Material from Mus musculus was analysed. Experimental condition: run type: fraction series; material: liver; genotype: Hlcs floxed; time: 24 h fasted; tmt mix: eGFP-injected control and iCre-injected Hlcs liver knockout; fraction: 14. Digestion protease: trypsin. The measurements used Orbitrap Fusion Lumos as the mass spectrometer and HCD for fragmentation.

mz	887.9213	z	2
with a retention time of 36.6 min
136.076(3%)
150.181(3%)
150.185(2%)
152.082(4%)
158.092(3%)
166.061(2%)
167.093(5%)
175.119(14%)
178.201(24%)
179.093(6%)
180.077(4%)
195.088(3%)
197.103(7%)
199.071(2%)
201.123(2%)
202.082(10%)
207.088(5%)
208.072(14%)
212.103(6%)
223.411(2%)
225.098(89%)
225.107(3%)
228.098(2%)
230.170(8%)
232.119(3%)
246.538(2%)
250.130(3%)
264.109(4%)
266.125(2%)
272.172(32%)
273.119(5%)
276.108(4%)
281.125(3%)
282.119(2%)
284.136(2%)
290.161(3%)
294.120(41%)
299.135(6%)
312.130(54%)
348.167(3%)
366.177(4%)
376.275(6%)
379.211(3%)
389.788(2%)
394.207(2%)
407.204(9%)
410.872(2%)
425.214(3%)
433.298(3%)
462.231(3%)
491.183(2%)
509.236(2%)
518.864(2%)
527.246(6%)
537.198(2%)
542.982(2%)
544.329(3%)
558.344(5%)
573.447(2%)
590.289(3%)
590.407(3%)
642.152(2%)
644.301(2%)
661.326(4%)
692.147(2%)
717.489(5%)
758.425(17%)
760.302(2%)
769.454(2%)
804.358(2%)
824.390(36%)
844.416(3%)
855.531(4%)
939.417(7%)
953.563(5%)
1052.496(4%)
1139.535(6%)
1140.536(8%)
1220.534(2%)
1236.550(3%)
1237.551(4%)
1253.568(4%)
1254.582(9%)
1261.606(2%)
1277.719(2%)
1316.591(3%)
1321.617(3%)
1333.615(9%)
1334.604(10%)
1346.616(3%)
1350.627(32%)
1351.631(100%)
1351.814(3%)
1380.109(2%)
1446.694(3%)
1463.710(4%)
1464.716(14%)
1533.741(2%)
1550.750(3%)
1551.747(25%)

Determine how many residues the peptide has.
The peptide has 16 residues.

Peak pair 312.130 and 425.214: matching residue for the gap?
Measured gap 113.084 versus residue mass 113.084: a match to leucine or isoleucine (L/I).

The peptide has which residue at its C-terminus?
Arginine (R)

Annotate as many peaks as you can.
imm. Y 136.076
y1-NH3 158.092
y1 175.119
a2 197.103
internal-SL 201.123
internal-NS 202.082
b2-H2O 207.088
internal-PN 212.103
b2 225.098
internal-PNS-H2O 281.125
a3 284.136
b3-H2O 294.120
internal-PNS 299.135
b3 312.130
b4-H2O 407.204
b4 425.214
y4 462.231
internal-PNSLD 527.246
y5 590.289
y6-NH3 644.301
y6 661.326
y7 824.390
y8 939.417
y9 1052.496
y10 1139.535
y10 isotope 1140.536
y11-NH3 1236.550
y11 1253.568
y12 1350.627
y13-NH3 1446.694
y13 1463.710
y14 1550.750

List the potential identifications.
SHSLPNSLDYAQASER
Estimated probability: 0.99

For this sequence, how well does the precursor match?
The theoretical value, m/z 887.9214, yields a relative error of -0.1 ppm.

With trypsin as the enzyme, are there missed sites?
It has none.

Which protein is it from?
Regulator of microtubule dynamics protein 3 (Rmdn3, Q3UJU9), residues 44 to 59.

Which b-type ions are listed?
b2, b3 and b4.